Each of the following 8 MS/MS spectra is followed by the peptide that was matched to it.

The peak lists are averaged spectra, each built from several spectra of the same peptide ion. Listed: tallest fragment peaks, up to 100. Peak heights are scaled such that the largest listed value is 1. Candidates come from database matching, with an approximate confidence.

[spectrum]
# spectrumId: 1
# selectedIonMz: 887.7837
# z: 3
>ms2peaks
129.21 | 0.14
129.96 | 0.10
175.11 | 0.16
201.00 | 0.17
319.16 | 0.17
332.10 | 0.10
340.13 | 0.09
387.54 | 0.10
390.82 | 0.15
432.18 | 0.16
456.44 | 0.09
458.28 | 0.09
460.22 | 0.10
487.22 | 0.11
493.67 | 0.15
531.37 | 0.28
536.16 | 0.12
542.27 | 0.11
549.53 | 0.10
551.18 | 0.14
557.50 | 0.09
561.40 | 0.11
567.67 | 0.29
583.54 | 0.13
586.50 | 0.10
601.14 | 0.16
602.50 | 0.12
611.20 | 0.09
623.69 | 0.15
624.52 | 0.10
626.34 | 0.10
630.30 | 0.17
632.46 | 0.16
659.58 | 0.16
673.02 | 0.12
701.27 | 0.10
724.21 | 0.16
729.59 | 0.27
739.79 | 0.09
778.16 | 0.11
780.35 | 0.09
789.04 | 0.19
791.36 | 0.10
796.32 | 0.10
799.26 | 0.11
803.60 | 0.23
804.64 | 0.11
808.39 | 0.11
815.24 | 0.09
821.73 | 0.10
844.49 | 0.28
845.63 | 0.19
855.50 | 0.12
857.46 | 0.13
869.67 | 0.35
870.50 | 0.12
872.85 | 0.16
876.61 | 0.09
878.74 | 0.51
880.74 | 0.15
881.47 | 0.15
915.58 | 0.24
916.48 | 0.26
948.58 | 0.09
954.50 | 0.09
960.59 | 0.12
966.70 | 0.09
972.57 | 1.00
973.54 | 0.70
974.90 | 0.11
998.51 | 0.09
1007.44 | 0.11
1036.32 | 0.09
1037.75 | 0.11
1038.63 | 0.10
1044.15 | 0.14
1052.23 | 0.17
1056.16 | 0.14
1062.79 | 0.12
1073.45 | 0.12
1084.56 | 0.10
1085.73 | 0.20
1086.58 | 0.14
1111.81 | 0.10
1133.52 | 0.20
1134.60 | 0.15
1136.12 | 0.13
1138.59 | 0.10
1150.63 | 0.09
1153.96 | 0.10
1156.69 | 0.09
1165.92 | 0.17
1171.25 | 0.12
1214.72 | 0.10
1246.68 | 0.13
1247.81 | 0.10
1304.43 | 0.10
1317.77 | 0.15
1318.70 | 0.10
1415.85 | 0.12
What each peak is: 175.11 is y1; 319.16 is y3; 432.18 is y4; 531.37 is y5; 630.30 is y6; 729.59 is y7; 844.49 is y8; 915.58 is y9; 458.28 is y9 2+; 972.57 is y10; 1085.73 is y11; 1214.72 is y12; 1136.12 is y21 2+; 791.36 is b7; 789.04 is b14 2+; 973.54 is y10 isotope; 1086.58 is y11 isotope
Peptide: FGSVRDEVN[+0.9840]ELAEELGADVVVIGSR
Match probability: 0.99
Modifications: deamidation on N9; Order not fixed by the main ion series: F1-V4, R5-E7, V8-E13, G23-S24

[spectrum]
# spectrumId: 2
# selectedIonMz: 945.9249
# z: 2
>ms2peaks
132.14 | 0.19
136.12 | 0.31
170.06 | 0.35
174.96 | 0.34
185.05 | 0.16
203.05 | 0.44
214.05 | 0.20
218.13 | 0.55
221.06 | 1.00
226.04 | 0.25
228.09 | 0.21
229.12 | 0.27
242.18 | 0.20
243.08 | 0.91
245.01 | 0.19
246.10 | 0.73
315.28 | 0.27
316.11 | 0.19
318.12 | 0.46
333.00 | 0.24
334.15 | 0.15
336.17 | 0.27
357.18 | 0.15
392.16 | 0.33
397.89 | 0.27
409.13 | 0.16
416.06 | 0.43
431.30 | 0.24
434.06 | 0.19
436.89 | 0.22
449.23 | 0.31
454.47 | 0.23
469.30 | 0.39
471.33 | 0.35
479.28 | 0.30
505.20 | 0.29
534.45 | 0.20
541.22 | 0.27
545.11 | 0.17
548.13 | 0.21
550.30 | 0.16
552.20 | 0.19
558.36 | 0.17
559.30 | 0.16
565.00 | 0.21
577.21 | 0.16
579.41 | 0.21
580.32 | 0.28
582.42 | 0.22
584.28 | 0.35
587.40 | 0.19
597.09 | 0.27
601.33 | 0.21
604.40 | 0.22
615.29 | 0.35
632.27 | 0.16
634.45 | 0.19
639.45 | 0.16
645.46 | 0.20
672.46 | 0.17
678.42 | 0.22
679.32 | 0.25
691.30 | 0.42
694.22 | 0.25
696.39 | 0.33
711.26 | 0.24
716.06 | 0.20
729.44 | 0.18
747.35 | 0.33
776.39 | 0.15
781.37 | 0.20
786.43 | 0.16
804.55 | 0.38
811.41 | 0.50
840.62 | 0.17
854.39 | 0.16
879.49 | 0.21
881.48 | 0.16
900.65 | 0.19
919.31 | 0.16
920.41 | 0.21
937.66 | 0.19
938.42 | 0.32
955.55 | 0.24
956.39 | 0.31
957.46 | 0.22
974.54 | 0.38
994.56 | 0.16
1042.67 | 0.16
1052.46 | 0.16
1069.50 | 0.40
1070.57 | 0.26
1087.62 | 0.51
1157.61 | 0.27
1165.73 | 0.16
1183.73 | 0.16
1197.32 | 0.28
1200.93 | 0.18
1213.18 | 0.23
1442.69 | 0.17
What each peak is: 221.06 is y2; 336.17 is y3; 449.23 is y4; 577.21 is y5; 691.30 is y6; 804.55 is y7; 246.10 is b2; 333.00 is b3; 434.06 is b4; 696.39 is b6; 811.41 is b7; 974.54 is b8; 1087.62 is b9; 1442.69 is b12; 431.30 is y4-H2O; 786.43 is y7-H2O; 228.09 is b2-H2O; 229.12 is b2-NH3; 315.28 is b3-H2O; 579.41 is b5-H2O; 580.32 is b5-NH3; 678.42 is b6-H2O; 679.32 is b6-NH3; 956.39 is b8-H2O; 1069.50 is b9-H2O; 218.13 is a2; 136.12 is immonium Y
Peptide: NMSTYVDYIINQIDSD
Match probability: 0.99
Modifications: none; Order not fixed by the main ion series: N1-M2, Y5-V6, S15-D16

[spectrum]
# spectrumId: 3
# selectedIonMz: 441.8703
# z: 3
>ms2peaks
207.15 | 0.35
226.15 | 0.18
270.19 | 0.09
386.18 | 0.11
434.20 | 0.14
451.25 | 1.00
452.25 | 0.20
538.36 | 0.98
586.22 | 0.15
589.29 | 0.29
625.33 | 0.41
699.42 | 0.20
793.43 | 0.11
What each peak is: 451.25 is y3; 226.15 is y3 2+; 538.36 is y4; 625.33 is y5; 699.42 is b6; 434.20 is y3-NH3; 793.43 is y7-H2O; 452.25 is y3 isotope
Peptide: IHFDEGSSFER
Match probability: 0.90
Modifications: none; Order not fixed by the main ion series: I1-G6, F9-R11

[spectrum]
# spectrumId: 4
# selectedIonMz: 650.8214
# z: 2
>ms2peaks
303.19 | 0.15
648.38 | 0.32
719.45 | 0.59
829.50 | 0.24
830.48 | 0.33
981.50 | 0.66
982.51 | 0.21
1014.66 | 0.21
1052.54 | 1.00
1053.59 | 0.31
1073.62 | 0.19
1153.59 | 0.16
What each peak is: 303.19 is y2; 648.38 is y5; 719.45 is y6; 981.50 is y8; 1052.54 is y9; 1153.59 is y10; 982.51 is y8 isotope; 1053.59 is y9 isotope
Peptide: FTAFDALMTQR
Match probability: 0.99
Modifications: none; Order not fixed by the main ion series: F4-D5, L7-T9, Q10-R11

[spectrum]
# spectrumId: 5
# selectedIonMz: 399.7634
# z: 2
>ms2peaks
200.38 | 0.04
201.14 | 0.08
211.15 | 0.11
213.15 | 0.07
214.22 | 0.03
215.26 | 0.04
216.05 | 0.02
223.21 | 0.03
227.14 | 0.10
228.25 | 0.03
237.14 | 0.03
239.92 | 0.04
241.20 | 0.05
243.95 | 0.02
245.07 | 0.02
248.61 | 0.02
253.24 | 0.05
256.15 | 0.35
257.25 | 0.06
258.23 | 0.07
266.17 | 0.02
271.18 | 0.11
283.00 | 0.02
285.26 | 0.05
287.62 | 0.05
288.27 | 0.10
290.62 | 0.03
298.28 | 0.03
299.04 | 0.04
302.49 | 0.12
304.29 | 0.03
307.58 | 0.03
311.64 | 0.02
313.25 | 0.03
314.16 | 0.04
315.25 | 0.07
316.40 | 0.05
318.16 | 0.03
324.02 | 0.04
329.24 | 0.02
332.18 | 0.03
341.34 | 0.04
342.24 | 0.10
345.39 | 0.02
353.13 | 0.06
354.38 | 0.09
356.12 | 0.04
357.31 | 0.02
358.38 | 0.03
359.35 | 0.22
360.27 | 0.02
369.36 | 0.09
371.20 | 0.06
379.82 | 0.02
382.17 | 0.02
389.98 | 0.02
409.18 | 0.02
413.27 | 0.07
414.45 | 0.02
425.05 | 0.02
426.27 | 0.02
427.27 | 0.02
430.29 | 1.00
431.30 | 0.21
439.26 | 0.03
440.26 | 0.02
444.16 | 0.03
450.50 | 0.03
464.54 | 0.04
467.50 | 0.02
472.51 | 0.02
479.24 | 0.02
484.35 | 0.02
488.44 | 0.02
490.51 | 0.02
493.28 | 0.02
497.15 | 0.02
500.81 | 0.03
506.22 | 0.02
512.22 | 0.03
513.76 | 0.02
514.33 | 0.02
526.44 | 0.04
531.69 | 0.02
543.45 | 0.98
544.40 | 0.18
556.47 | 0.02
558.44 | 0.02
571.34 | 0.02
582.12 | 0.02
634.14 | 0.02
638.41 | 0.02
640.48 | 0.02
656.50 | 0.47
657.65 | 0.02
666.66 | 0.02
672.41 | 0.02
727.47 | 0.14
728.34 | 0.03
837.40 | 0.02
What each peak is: 288.27 is y2; 359.35 is y3; 430.29 is y4; 543.45 is y5; 656.50 is y6; 727.47 is y7; 256.15 is b3; 369.36 is b4; 271.18 is y2-NH3; 342.24 is y3-NH3; 413.27 is y4-NH3; 526.44 is y5-NH3; 360.27 is y3 isotope; 414.45 is y4-NH3 isotope; 431.30 is y4 isotope; 544.40 is y5 isotope; 657.65 is y6 isotope; 728.34 is y7 isotope
Peptide: AALLAALR
Match probability: 0.99
Modifications: none; Order not fixed by the main ion series: L7-R8

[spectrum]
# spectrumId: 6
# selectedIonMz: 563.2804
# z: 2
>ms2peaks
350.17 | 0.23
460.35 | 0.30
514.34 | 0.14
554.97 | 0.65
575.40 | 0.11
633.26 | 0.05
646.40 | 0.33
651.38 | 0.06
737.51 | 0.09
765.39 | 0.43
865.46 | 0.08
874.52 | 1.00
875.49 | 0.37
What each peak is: 460.35 is y4; 575.40 is y5; 646.40 is y6; 874.52 is y8; 765.39 is b7; 350.17 is b3-NH3; 737.51 is a7; 875.49 is y8 isotope
Peptide: NHDIADVVDK
Match probability: 0.99
Modifications: none; Order not fixed by the main ion series: N1-H2, D3-I4, V8-K10

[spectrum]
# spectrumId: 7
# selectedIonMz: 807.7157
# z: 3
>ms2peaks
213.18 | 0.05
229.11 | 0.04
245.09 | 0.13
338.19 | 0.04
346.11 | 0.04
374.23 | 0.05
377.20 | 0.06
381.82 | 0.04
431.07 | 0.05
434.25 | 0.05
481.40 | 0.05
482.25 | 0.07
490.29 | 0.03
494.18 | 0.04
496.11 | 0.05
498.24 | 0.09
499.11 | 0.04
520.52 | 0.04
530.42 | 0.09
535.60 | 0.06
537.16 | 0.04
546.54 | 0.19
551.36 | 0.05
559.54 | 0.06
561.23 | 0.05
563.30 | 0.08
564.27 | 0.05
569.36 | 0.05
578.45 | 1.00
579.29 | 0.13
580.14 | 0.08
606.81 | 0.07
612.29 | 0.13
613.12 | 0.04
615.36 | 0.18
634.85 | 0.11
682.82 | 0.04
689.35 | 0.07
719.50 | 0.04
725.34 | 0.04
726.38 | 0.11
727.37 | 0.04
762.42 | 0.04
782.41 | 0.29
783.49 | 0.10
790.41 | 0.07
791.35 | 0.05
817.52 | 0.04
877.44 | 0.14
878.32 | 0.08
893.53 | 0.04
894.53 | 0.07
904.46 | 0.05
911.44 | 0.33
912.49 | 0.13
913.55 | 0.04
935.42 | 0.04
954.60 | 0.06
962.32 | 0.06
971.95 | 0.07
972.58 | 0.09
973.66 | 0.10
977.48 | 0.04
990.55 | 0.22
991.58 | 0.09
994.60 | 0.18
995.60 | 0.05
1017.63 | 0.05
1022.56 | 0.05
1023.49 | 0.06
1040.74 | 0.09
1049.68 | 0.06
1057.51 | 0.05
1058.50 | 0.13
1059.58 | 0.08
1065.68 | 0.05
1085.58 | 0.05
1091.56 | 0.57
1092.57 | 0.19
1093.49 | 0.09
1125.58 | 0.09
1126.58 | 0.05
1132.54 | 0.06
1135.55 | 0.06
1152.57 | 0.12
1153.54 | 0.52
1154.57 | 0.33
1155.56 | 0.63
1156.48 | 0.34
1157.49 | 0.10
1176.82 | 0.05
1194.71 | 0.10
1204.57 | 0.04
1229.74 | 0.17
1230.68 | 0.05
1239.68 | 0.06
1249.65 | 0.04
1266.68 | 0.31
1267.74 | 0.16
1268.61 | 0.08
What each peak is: 338.19 is y2; 498.24 is y3; 612.29 is y4; 725.34 is y5; 782.41 is y6; 911.44 is y7; 1058.50 is y8; 1155.56 is y9; 578.45 is y9 2+; 634.85 is y10 2+; 229.11 is b2; 719.50 is b7; 790.41 is b8; 877.44 is b9; 990.55 is b10; 1153.54 is b11; 1266.68 is b12; 1135.55 is b11-H2O; 499.11 is y3 isotope; 613.12 is y4 isotope; 783.49 is y6 isotope; 878.32 is b9 isotope; 912.49 is y7 isotope; 991.58 is b10 isotope; 1059.58 is y8 isotope; 1156.48 is y9 isotope; 1267.74 is b12 isotope
Peptide: LN[+0.9840]AQPHGASLYLPM[+15.9949]EGLNC[+57.0215]YR
Match probability: 0.99
Modifications: deamidation on N2, oxidation on M14 and carbamidomethylation on C19; Order not fixed by the main ion series: L1-N2, A3-G7, Y20-R21

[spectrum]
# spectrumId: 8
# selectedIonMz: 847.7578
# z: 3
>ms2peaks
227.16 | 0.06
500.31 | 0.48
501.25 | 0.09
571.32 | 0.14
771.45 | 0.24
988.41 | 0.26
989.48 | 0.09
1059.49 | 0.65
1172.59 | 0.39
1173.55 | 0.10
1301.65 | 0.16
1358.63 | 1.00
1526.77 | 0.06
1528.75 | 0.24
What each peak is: 988.41 is y9; 1059.49 is y10; 1172.59 is y11; 1301.65 is y12; 1358.63 is y13; 1528.75 is y15; 500.31 is b5; 571.32 is a6; 501.25 is b5 isotope; 989.48 is y9 isotope; 1173.55 is y11 isotope
Peptide: GEDVVVPGLFAVGEIAC[+45.9877]VSVHGANR
Match probability: 0.90
Modifications: methylthio (MMTS) blocking on C17; Order not fixed by the main ion series: G1-V5, V6-F10, A11-V12, C17-R25

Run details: Derived from Escherichia coli. The method of fragmentation was HCD. Expect fragment mass errors of up to 0.5 m/z.